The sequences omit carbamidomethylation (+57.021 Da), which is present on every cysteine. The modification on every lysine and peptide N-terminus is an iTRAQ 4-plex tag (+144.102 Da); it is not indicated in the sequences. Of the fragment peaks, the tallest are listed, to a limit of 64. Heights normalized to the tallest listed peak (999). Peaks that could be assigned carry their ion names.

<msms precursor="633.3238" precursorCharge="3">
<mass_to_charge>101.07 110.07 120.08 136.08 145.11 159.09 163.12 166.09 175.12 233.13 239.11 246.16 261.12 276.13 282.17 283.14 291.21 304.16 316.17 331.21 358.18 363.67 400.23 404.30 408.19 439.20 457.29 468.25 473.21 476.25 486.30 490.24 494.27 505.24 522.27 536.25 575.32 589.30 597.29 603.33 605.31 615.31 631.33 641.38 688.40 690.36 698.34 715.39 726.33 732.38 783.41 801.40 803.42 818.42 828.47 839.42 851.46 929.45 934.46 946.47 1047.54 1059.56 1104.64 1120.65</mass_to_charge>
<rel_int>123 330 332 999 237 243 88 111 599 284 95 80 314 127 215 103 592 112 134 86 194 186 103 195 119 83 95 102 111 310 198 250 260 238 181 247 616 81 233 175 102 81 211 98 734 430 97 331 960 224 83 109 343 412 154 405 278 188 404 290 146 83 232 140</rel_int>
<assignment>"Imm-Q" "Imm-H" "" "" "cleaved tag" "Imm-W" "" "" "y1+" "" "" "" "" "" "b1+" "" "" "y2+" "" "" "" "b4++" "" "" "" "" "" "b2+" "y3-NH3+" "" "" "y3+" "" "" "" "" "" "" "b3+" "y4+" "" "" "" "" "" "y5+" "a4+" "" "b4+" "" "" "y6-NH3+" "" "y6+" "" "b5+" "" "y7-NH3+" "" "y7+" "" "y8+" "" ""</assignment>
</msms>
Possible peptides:
#1 HWEEILQQSLWER	high
Backbone bonds with an ion: 12 of 12

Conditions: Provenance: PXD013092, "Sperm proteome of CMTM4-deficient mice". The sample analysed here came from Mus musculus. Digestion of the proteins employed trypsin. MS instrument: Q Exactive.